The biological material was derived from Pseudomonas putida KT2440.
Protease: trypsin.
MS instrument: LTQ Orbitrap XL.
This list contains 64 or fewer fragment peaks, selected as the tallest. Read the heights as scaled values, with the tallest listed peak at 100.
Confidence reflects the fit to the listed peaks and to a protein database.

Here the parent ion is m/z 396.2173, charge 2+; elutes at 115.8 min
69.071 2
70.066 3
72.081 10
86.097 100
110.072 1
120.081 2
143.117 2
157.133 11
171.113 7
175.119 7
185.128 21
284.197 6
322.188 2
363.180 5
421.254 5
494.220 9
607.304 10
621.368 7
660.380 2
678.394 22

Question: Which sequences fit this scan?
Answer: LAIMGMR
Match probability: 99%
Competing matches: -

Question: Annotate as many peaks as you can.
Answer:
86.097	imm(L/I)
157.133	a2+
175.119	y1+
185.128	b2+
363.180	y3+
494.220	y4+
607.304	y5+

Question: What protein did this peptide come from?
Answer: KAP NTPase domain-containing protein (PP_1936, Q88LJ5), residues 759 to 765.